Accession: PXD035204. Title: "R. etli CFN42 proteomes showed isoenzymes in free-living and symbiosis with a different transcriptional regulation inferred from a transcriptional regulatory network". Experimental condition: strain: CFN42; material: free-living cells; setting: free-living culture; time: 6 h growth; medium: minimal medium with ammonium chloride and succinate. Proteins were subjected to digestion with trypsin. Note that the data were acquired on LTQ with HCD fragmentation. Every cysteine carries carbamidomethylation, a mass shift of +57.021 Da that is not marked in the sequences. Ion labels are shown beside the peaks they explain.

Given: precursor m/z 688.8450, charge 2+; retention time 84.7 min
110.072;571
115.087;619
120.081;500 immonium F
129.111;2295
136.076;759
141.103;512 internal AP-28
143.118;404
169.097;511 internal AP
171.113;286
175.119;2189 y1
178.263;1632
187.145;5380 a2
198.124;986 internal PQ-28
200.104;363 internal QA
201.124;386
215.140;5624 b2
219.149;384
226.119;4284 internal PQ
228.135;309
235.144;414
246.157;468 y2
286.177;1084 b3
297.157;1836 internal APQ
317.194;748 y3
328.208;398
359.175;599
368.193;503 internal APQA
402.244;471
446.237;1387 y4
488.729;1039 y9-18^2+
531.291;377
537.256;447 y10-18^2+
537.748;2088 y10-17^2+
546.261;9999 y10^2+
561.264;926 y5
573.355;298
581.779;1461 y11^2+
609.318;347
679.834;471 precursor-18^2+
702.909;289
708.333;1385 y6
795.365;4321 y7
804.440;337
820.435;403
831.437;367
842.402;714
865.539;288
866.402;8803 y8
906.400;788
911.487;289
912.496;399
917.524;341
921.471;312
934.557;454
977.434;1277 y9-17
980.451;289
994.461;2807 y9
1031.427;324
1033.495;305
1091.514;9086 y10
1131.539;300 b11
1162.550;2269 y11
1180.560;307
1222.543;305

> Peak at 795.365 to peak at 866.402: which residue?
The observed gap, 71.037, agrees with the residue mass of alanine (A), 71.037.

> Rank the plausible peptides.
TLAPQASFDEAAR
Assignment confidence: very strong

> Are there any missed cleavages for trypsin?
None were missed.

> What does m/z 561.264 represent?
m/z 561.264, ion y5, the last 5 residues (DEAAR), charge 1+.

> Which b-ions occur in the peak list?
b2, b3 and b11.

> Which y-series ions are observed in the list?
y1, y2, y3, y4, y5, y6, y7, y8, y9, y10 and y11.